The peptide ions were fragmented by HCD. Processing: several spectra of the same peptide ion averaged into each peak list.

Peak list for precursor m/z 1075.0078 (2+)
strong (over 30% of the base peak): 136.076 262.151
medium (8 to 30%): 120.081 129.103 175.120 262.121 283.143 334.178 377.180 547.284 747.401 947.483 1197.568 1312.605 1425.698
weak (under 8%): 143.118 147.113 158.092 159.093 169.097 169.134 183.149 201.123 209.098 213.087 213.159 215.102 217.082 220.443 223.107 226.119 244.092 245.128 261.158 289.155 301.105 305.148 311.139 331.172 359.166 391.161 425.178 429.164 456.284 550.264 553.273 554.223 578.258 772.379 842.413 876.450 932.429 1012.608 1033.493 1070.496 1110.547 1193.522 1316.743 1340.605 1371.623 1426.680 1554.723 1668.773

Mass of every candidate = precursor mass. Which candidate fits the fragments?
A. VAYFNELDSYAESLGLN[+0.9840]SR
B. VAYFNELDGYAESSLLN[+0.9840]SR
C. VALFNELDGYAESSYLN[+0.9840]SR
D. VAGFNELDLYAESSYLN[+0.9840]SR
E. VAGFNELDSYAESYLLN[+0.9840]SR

A, peptide VAYFNELDSYAESLGLN[+0.9840]SR. Counting the matched b and y ions gives 14 for A, 9 for B, 3 for C, 3 for D and 3 for E.

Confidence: confident, 99%
Annotated peaks:
175.120	y1
262.151	y2
377.180	y3
547.284	y5
747.401	y7
876.450	y8
947.483	y9
1110.547	y10
1197.568	y11
1312.605	y12
1425.698	y13
1554.723	y14
1668.773	y15
334.178	b3
158.092	y1-NH3
245.128	y2-NH3
359.166	y3-H2O
578.258	b5-NH3
143.118	a2
201.123	internal SL
217.082	internal ES
244.092	internal NE
262.121	internal FN
283.143	internal YF-CO
311.139	internal YF
391.161	internal FNE
425.178	internal YFN
554.223	internal YFNE
120.081	immonium F
136.076	immonium Y
1426.680	y13 iso1